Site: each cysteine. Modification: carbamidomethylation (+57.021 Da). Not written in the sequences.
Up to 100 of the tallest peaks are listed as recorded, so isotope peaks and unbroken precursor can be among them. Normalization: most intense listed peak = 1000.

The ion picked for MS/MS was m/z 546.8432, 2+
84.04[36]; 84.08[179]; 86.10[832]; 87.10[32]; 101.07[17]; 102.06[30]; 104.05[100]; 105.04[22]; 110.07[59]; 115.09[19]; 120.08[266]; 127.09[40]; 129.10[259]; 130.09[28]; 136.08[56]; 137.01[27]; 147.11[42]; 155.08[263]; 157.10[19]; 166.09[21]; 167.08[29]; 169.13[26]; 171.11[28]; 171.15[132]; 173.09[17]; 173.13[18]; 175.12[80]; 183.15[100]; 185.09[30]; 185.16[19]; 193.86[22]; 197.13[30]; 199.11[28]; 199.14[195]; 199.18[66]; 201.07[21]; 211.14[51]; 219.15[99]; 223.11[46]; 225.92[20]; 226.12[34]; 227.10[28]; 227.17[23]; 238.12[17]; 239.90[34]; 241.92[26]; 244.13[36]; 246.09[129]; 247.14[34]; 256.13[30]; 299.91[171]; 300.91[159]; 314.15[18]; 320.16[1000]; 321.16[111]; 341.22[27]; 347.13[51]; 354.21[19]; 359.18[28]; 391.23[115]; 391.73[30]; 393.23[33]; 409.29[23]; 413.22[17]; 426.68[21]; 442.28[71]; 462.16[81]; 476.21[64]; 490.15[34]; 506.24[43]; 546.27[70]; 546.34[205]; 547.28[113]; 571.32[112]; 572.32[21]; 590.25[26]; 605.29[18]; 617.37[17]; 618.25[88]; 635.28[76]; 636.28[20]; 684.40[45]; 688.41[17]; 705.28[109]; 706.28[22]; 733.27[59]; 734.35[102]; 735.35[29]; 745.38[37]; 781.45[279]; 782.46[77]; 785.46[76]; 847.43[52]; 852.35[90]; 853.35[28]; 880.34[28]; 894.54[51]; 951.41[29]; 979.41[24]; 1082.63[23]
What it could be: {"VVLPIEAPVR": "99%"}
Theoretical neutral mass: 1091.6703 Da
Stretches of unproven order: A7-V9
Ions assigned: 84.04 -> immonium E-H2O, 86.10 -> immonium L/I, 87.10 -> immonium L/I M+1, 102.06 -> immonium E, 171.15 -> a2, 175.12 -> y1, 199.14 -> b2, 354.21 -> y3-NH3, 391.23 -> y7^2+, 391.73 -> y7^2+ M+1, 442.28 -> y4, 571.32 -> y5, 572.32 -> y5 M+1, 684.40 -> y6, 781.45 -> y7, 782.46 -> y7 M+1, 894.54 -> y8

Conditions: Species in the dataset: Macaca mulatta and Rattus norvegicus. Experimental condition: material: dorsolateral prefrontal cortex; time: 28.6 years of age; age group: aged; extract: heat-stable fraction, total lysate (unenriched). The peptides come from proteins digested with trypsin. Acquired on Q Exactive.